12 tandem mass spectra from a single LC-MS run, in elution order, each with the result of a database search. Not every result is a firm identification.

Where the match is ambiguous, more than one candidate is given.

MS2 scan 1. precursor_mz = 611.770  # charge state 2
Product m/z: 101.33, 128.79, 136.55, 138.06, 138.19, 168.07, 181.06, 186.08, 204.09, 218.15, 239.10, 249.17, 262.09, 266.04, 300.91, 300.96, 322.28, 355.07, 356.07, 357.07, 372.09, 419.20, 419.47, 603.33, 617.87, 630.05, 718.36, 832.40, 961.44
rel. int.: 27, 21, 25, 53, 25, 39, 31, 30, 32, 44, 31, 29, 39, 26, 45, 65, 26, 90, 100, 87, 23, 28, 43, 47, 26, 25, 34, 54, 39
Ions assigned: {"603.33": "y6", "718.36": "y7", "832.40": "y8", "961.44": "y9", "262.09": "b2"}
Peptide matches:
1) NM[+15.9949]ENN[+0.9840]GSGQVR (confidence 85%)
Theoretical neutral mass: 1221.5044 Da
Matched intensity: 18%
Bond coverage: 4 of 10
Organism: Brochothrix thermosphacta

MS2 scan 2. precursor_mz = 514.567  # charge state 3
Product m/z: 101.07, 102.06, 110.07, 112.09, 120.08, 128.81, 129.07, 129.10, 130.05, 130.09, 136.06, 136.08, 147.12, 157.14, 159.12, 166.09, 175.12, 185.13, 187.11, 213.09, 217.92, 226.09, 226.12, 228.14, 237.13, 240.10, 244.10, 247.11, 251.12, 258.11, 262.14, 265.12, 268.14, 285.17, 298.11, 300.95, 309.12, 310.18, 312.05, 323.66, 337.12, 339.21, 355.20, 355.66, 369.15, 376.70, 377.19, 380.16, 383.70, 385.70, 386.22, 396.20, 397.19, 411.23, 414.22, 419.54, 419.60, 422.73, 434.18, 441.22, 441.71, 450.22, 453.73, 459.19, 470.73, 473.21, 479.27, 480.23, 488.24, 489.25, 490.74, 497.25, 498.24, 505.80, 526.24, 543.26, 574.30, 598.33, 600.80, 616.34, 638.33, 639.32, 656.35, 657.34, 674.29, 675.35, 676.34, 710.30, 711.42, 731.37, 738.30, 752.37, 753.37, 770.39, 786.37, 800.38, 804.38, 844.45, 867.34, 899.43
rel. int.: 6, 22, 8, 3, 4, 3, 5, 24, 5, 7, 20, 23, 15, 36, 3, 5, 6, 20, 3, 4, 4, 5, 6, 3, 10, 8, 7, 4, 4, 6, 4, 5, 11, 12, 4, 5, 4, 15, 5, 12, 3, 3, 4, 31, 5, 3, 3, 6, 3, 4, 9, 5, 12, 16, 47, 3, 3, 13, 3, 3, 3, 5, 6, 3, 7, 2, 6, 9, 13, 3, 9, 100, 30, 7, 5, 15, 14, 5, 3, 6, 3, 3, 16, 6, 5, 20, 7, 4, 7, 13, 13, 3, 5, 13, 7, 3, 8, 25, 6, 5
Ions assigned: {"147.12": "y1", "310.18": "y2", "411.23": "y3", "574.30": "y4", "675.35": "y5", "804.38": "y6", "247.11": "b2", "738.30": "b7", "867.34": "b8", "434.18": "b8 2+", "129.10": "y1-H2O", "130.09": "y1-NH3", "657.34": "y5-H2O", "786.37": "y6-H2O", "710.30": "a7", "102.06": "imm E", "110.07": "imm H", "136.08": "imm Y"}
Peptide matches:
1) VM[+15.9949]HEN[-17.0265]GAETYTYK (confidence 65%)

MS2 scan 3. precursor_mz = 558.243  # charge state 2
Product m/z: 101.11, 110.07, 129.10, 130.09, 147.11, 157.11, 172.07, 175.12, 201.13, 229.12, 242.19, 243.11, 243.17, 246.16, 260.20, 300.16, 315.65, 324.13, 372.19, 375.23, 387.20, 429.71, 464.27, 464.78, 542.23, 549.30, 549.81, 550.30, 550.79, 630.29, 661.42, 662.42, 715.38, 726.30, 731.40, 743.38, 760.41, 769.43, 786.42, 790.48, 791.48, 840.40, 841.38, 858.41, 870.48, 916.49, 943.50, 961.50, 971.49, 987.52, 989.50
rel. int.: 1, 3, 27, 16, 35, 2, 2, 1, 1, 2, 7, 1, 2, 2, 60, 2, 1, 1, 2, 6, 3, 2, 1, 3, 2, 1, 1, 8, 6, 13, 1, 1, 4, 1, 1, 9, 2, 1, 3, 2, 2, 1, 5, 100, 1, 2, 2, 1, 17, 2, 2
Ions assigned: no ion series assigned
Peptide matches: unknown

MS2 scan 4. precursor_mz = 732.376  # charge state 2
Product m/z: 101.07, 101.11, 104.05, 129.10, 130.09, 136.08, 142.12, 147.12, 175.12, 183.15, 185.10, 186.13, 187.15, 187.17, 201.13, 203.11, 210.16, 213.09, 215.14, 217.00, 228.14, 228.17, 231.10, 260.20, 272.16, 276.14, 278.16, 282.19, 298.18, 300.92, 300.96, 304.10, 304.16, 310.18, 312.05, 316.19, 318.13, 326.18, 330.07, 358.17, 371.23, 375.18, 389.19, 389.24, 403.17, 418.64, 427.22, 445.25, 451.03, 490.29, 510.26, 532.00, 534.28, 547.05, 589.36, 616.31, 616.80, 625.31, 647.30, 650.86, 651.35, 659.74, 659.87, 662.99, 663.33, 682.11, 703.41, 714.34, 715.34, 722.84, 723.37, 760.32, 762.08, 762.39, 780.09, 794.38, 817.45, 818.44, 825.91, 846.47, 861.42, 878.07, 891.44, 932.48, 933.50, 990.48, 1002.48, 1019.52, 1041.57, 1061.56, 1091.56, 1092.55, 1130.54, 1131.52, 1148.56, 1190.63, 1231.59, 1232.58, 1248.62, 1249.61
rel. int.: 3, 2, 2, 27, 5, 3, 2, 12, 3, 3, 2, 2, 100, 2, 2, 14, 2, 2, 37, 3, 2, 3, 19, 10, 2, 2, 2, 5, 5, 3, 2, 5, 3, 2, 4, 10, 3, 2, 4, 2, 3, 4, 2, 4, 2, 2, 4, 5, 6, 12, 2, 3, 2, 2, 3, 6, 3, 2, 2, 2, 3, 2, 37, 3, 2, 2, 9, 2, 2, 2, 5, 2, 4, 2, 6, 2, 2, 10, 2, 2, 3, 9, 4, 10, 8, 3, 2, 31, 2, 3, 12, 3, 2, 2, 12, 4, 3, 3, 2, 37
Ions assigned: {"147.12": "y1", "260.20": "y2", "389.24": "y3", "490.29": "y4", "589.36": "y5", "703.41": "y6", "818.44": "y7", "932.48": "y8", "1019.52": "y9", "510.26": "y9 2+", "1148.56": "y10", "1249.61": "y11", "625.31": "y11 2+", "215.14": "b2", "316.19": "b3", "129.10": "y1-H2O", "130.09": "y1-NH3", "371.23": "y3-H2O", "1002.48": "y9-NH3", "1232.58": "y11-NH3", "616.31": "y11-H2O 2+", "616.80": "y11-NH3 2+", "298.18": "b3-H2O", "427.22": "b4-H2O", "187.15": "a2", "723.37": "p-H2O 2+", "201.13": "internal VT", "203.11": "internal TE-CO", "213.09": "internal TE-H2O", "231.10": "internal TE", "318.13": "internal TES", "101.11": "imm K"}
Peptide matches:
1) TITESNN[+0.9840]NVTEIK (confidence 70%)
2) TITESN[+0.9840]NNVTEIK (confidence 25%)

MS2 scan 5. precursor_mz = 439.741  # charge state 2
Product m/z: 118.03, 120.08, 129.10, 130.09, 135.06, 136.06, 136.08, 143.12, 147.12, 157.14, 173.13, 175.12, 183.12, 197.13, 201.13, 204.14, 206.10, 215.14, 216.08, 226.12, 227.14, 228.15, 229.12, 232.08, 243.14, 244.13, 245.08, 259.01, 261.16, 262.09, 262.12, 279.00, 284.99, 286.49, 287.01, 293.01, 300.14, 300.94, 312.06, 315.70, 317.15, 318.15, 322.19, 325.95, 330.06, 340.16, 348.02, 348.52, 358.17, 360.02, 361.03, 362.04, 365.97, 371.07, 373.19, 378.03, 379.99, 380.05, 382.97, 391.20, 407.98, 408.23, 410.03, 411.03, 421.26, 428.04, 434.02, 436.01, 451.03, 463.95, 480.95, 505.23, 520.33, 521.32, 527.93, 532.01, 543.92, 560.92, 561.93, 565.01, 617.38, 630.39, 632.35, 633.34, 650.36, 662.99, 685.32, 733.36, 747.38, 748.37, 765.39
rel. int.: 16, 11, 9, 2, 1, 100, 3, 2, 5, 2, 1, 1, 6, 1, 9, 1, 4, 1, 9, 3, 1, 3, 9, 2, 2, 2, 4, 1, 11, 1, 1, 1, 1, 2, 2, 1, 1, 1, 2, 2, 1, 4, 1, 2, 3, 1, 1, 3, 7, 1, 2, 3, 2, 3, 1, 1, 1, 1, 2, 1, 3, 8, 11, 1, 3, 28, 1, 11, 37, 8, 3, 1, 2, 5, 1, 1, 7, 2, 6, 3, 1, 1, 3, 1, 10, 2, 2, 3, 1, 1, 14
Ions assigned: {"147.12": "y1", "261.16": "y2", "408.23": "y3", "521.32": "y4", "650.36": "y5", "765.39": "y6", "229.12": "b2", "358.17": "b3", "129.10": "y1-H2O", "130.09": "y1-NH3", "244.13": "y2-NH3", "391.20": "y3-NH3", "632.35": "y5-H2O", "633.34": "y5-NH3", "747.38": "y6-H2O", "748.37": "y6-NH3", "340.16": "b3-H2O", "201.13": "a2", "505.23": "internal DELF", "120.08": "imm F"}
Peptide matches:
1) LDELFNK (confidence 99%)
Theoretical neutral mass: 877.4545 Da
Matched intensity: 24%
Bond coverage: 6 of 6

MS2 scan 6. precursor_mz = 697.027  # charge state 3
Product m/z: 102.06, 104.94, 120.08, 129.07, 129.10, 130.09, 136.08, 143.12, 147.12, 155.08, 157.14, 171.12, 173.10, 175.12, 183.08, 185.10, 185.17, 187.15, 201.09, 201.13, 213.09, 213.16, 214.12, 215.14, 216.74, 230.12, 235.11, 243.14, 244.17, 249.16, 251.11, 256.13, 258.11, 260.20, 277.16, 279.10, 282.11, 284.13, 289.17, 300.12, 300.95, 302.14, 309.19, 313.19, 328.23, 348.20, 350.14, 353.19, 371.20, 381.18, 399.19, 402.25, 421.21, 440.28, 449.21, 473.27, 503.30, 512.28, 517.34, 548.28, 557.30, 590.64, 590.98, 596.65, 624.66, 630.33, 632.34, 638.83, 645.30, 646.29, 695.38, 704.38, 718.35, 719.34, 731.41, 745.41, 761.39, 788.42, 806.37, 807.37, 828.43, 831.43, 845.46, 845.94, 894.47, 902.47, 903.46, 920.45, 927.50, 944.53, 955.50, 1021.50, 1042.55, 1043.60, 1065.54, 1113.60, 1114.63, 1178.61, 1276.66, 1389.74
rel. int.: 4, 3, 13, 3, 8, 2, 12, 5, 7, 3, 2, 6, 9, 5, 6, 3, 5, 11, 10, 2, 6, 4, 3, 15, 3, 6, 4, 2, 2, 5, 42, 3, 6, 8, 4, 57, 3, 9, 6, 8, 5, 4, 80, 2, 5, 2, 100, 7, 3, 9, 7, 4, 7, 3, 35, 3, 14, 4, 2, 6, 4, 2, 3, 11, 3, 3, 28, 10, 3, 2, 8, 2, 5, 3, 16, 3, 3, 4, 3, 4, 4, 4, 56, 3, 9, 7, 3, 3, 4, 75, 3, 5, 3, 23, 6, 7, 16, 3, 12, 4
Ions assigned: no ion series assigned
Peptide matches: unknown

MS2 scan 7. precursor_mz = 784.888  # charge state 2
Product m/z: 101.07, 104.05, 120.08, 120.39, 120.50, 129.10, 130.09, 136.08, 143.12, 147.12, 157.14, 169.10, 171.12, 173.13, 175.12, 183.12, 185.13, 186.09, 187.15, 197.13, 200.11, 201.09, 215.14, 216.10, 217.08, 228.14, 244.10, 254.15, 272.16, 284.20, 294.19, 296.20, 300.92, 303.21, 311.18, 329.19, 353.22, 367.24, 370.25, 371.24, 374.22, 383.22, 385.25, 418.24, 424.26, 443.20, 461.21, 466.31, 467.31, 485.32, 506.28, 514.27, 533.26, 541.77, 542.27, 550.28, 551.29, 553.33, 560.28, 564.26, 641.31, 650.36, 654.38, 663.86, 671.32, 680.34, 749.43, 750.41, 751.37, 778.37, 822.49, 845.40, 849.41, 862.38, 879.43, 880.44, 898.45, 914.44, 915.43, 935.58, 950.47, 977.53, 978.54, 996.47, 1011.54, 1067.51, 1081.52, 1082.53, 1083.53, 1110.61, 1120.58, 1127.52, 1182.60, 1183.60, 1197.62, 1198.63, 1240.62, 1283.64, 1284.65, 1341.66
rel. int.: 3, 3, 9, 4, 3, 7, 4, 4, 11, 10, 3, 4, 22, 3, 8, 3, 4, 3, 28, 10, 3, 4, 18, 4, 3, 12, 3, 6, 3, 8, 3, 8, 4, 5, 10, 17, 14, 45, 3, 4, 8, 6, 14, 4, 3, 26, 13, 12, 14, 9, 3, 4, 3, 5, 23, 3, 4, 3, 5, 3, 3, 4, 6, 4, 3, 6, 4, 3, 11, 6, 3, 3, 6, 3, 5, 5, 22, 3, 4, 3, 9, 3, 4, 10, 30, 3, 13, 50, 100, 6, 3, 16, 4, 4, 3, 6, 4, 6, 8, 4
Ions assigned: {"147.12": "y1", "294.19": "y2", "641.31": "y5", "778.37": "y6", "849.41": "y7", "996.47": "y8", "1127.52": "y9", "564.26": "y9 2+", "1240.62": "y10", "1341.66": "y11", "228.14": "b2", "329.19": "b3", "129.10": "y1-H2O", "130.09": "y1-NH3", "311.18": "b3-H2O", "424.26": "b4-H2O", "104.05": "imm M", "120.08": "imm F"}
Peptide matches:
1) INTIMFAHTDMFK (confidence 90%)
Theoretical neutral mass: 1567.7527 Da
Matched intensity: 15%
Bond coverage: 9 of 12
Organism: Brochothrix thermosphacta

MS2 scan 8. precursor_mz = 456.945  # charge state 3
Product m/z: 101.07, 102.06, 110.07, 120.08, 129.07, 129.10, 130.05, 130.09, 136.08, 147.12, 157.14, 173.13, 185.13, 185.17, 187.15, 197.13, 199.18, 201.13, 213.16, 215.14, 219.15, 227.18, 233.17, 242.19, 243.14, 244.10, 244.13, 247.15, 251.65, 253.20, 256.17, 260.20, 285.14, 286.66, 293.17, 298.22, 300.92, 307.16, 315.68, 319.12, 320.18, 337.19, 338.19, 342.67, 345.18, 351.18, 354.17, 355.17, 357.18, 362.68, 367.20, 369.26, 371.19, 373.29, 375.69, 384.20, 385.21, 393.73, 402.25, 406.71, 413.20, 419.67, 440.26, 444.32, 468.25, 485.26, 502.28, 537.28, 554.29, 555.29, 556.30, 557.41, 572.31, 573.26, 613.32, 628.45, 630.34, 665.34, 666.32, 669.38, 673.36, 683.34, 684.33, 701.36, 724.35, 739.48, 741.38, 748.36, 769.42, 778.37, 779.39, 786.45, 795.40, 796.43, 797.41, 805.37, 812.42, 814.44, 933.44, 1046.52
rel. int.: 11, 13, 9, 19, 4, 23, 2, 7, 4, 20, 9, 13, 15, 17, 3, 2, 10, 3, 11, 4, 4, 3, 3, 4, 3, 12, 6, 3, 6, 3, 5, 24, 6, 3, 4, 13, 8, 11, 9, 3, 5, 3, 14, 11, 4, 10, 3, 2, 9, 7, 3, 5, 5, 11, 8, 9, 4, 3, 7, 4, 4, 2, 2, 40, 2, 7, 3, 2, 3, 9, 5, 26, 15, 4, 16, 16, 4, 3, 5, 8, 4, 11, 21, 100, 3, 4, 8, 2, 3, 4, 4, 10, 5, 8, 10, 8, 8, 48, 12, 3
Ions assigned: {"147.12": "y1", "260.20": "y2", "373.29": "y3", "187.15": "y3 2+", "444.32": "y4", "557.41": "y5", "628.45": "y6", "201.13": "b2", "338.19": "b3", "485.26": "b4", "613.32": "b5", "307.16": "b5 2+", "741.38": "b6", "371.19": "b6 2+", "812.42": "b7", "406.71": "b7 2+", "129.10": "y1-H2O", "130.09": "y1-NH3", "242.19": "y2-H2O", "739.48": "y7-NH3", "320.18": "b3-H2O", "724.35": "b6-NH3", "362.68": "b6-NH3 2+", "795.40": "b7-NH3", "173.13": "a2", "256.17": "internal AIA", "298.22": "internal IAL", "369.26": "internal AIAL", "413.20": "internal HFQ", "101.07": "imm Q", "110.07": "imm H", "120.08": "imm F"}
Peptide matches:
1) SIHFQQAIALLK (confidence 99%)
Theoretical neutral mass: 1367.7925 Da
Matched intensity: 38%
Bond coverage: 10 of 11
Organism: Brochothrix thermosphacta

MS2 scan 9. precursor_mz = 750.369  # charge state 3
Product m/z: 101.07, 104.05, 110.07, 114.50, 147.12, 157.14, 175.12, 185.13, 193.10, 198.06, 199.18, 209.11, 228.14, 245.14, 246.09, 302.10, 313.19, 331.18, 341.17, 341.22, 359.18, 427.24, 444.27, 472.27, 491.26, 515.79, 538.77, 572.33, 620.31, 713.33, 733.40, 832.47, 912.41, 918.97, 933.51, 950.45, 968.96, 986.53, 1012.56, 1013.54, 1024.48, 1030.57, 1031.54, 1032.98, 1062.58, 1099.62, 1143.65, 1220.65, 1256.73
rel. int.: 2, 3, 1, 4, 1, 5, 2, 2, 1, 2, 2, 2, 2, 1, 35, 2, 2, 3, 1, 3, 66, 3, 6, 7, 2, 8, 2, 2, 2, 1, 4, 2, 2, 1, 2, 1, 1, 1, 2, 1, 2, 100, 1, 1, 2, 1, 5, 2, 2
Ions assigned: {"175.12": "y1", "713.33": "y5", "912.41": "y14 2+", "968.96": "y15 2+", "1032.98": "y16 2+", "185.13": "b2", "313.19": "b3", "1024.48": "y16-NH3 2+", "157.14": "a2", "101.07": "imm Q"}
Peptide matches:
1) AIQLSNAFTDKEW[+31.9898]EFFDR (confidence 35%)

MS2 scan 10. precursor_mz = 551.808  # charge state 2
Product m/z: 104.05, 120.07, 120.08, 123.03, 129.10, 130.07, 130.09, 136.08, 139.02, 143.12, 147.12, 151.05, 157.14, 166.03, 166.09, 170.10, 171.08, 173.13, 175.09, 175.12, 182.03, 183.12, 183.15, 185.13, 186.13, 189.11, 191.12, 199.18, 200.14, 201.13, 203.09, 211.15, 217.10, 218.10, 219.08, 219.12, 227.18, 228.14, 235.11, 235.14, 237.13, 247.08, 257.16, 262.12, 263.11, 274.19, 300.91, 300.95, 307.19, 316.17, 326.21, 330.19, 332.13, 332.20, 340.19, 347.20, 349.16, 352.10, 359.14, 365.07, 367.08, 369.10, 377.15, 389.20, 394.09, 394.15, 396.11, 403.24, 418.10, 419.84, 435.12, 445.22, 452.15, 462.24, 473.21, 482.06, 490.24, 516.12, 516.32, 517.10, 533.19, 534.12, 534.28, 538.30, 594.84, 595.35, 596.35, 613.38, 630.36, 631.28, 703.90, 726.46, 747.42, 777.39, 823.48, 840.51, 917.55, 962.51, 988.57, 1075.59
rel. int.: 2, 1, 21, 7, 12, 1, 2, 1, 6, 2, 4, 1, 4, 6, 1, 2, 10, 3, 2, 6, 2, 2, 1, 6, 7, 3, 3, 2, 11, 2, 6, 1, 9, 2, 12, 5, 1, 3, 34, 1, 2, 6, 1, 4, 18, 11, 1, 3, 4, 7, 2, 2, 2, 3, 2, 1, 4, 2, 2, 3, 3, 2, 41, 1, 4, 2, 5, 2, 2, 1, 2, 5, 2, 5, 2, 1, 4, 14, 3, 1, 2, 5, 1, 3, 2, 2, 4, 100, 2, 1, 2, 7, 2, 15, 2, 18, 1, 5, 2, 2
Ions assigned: {"175.12": "y1", "274.19": "y2", "403.24": "y3", "516.32": "y4", "613.38": "y5", "307.19": "y5 2+", "726.46": "y6", "840.51": "y7", "263.11": "b2", "377.15": "b3", "490.24": "b4", "257.16": "y2-NH3", "596.35": "y5-NH3", "823.48": "y7-NH3", "359.14": "b3-H2O", "473.21": "b4-NH3", "235.11": "a2", "349.16": "a3", "462.24": "a4", "183.15": "internal IP-CO", "200.14": "internal NI-CO", "211.15": "internal IP", "228.14": "internal NI", "262.12": "internal FN", "340.19": "internal PLE", "120.08": "imm F"}
Peptide matches:
1) N[+0.9840]FNIPLEVR (confidence 95%)
Theoretical neutral mass: 1101.5819 Da
Matched intensity: 54%
Bond coverage: 7 of 8

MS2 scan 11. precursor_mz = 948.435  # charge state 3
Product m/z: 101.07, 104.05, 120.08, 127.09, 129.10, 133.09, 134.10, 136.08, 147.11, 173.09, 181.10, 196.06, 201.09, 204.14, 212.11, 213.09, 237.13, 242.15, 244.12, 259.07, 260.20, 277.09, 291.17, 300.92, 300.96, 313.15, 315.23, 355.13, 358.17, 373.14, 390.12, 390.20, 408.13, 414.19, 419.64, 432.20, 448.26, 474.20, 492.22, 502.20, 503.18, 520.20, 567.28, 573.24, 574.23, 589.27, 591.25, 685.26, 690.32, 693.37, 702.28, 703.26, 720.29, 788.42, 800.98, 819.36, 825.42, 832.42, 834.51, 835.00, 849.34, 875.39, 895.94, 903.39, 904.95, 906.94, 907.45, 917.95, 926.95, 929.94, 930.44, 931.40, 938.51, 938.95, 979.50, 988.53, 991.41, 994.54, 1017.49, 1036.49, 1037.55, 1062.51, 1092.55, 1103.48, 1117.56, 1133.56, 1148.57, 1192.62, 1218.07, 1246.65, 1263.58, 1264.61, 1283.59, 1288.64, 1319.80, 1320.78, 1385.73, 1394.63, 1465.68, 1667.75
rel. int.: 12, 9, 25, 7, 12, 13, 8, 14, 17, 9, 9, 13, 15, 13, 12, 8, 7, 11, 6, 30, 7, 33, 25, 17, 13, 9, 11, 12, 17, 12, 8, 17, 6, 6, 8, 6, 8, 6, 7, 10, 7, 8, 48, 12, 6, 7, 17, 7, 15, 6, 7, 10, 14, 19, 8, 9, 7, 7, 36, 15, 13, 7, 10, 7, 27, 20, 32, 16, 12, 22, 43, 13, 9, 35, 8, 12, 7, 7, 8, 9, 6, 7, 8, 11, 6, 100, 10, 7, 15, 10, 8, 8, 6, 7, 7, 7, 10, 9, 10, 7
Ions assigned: {"147.11": "y1", "260.20": "y2", "788.42": "y6", "1017.49": "y8", "1148.57": "y9", "1263.58": "y10", "1394.63": "y11", "1465.68": "y12", "1667.75": "y14", "1218.07": "y22 2+", "1283.59": "y23 2+", "277.09": "b2", "408.13": "b3", "720.29": "b6", "991.41": "b9", "129.10": "y1-H2O", "917.95": "y16-NH3 2+", "213.09": "b2-CH4SO", "259.07": "b2-H2O", "390.12": "b3-H2O", "702.28": "b6-H2O", "703.26": "b6-NH3", "104.05": "imm M", "136.08": "imm Y"}
Peptide matches:
1) EM[+15.9949]MPNTAAEIATTAMDMNDVEHYIK picked at isotope +1 (confidence 90%)
Theoretical neutral mass: 2841.2329 Da
Matched intensity: 22%
Bond coverage: 13 of 24

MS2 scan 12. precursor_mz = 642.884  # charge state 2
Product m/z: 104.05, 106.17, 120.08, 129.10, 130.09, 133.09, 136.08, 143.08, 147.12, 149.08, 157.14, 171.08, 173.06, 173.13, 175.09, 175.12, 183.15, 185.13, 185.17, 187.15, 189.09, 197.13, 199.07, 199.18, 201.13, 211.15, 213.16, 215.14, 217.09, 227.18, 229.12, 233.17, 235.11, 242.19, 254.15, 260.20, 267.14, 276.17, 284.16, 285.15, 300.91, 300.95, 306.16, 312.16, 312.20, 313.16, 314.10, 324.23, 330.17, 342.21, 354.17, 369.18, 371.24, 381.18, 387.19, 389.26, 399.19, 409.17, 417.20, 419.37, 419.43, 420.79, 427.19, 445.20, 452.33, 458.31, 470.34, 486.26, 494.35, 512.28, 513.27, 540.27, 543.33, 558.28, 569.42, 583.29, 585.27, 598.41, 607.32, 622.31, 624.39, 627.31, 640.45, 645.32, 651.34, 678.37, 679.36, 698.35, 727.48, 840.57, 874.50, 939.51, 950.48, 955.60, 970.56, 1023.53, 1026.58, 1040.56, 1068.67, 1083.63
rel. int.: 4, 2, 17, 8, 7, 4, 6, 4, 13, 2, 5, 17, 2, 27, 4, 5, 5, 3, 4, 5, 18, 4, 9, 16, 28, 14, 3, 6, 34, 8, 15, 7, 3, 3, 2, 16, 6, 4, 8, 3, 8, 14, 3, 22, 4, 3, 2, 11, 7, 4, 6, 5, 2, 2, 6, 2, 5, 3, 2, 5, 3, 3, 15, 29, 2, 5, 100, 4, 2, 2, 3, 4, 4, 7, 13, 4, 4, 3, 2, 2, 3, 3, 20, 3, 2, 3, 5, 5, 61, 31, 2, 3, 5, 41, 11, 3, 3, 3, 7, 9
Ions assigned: {"147.12": "y1", "260.20": "y2", "470.34": "y4", "569.42": "y5", "640.45": "y6", "727.48": "y7", "840.57": "y8", "420.79": "y8 2+", "955.60": "y9", "1068.67": "y10", "217.09": "b2", "330.17": "b3", "445.20": "b4", "558.28": "b5", "645.32": "b6", "129.10": "y1-H2O", "130.09": "y1-NH3", "242.19": "y2-H2O", "199.07": "b2-H2O", "312.16": "b3-H2O", "427.19": "b4-H2O", "540.27": "b5-H2O", "627.31": "b6-H2O", "698.35": "b7-H2O", "189.09": "a2", "417.20": "a4", "173.13": "internal LS-CO", "183.15": "internal PI-CO", "187.15": "internal TL-CO", "197.13": "internal VP", "199.18": "internal IL-CO", "201.13": "internal LS", "211.15": "internal PI", "215.14": "internal TL", "227.18": "internal IL", "229.12": "internal LD", "324.23": "internal PIL", "342.21": "internal LDL", "371.24": "internal LSAV", "387.19": "internal DLSA"}
Peptide matches:
1) N[+0.9840]TLDLSAVPILK (confidence 99%)
Theoretical neutral mass: 1283.7337 Da
Matched intensity: 70%
Bond coverage: 9 of 11
Organism: Brochothrix thermosphacta

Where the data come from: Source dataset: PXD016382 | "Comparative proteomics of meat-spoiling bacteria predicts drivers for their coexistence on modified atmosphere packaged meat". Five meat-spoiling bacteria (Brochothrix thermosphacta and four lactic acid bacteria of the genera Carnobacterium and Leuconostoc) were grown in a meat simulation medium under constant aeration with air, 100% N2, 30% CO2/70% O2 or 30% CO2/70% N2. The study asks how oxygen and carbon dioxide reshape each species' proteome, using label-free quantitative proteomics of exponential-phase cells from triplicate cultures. Recorded for this sample: material: bacterial cells; medium: meat simulation medium; time: exponential growth phase. The protein sample was treated with trypsin for digestion. How were the spectra acquired? On Q Exactive HF-X, using HCD.